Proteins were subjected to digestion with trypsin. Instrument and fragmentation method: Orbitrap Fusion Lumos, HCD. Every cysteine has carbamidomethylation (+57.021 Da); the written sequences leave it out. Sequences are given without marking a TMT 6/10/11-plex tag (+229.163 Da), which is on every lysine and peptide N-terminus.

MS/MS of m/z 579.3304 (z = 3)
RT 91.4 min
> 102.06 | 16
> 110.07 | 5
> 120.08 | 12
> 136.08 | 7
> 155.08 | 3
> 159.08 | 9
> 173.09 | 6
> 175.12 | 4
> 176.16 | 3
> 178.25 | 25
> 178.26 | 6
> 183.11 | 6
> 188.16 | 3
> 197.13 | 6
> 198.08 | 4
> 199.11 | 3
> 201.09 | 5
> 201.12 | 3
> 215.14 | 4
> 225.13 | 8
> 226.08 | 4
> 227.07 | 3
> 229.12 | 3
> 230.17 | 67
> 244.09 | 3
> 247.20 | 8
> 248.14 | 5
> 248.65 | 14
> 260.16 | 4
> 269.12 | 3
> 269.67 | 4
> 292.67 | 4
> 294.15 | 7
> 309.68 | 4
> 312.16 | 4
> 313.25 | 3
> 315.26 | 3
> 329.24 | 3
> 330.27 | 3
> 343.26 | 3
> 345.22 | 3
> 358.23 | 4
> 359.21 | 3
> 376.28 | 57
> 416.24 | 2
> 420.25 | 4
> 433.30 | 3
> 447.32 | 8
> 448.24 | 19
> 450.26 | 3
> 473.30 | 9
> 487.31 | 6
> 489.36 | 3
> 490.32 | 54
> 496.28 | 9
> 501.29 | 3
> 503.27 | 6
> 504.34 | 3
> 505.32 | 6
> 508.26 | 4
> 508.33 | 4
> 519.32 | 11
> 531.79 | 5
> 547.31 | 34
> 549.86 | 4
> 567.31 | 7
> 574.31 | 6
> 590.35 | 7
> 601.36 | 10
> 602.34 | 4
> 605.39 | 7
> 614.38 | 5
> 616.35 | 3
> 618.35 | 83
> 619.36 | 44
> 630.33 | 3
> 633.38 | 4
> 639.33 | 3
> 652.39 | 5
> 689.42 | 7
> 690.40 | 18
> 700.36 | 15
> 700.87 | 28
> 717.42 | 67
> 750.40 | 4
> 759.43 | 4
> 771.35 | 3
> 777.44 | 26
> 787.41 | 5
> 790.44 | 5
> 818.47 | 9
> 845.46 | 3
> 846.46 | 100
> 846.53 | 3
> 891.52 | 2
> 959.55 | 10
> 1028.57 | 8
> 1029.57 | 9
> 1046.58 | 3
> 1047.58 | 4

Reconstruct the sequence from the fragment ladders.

The precursor at m/z 579.3304 with charge 3+ has a neutral mass of 1734.969 Da.

y series, read from the C-terminus, beginning at water plus a proton (19.018):
y1 376.28: +357.26 = K(+229.16)
y2 490.32: +114.04 = N
y3 619.36: +129.04 = E
y4 690.40: +71.04 = A
y5 777.44: +87.04 = S
Delta (MH+ - last y): 958.54 = a gap of unknown composition

b series from the N-terminal end, starting value H+ (1.007):
b? 448.24: +447.23 = a gap (could be A + M(+15.99), or M + S, after taking off the terminal +229.16, in either order)
b? 547.31: +99.07 = V
b? 618.35: +71.04 = A
b? 717.42: +99.07 = V
b? 846.46: +129.04 = E
b? 959.55: +113.09 = L/I
b? 1046.58: +87.03 = S

Combined: [447.23 Da]VAVELSAENK. These steps give only the mass of each gap. Mass does not tell L from I, so L stands for either.

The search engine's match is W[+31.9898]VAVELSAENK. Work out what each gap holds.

Gap 447.23 -> [+229.1629]-W[+31.9898] (447.232)
The peptide's calculated mass is 1734.956 Da.

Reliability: 0.90
Fragment annotation:
mz,ion
102.06,Imm-E
159.08,internal-SA
173.09,internal-AE-CO
183.11,internal-LS-H2O
201.09,internal-AE
201.12,internal-LS
226.08,internal-EN-H2O
229.12,internal-VE
230.17,cleaved tag
244.09,internal-EN
376.28,y1
420.25,a1
448.24,b1
473.30,y2-NH3
490.32,y2
519.32,a2
547.31,b2
590.35,a3
601.36,y3-H2O
602.34,y3-NH3
618.35,b3
619.36,y3
689.42,a4
690.40,y4
717.42,b4
759.43,y5-H2O
777.44,y5
818.47,a5
846.46,b5
959.55,b6
1028.57,b7-H2O
1029.57,b7-H2O iso1
1046.58,b7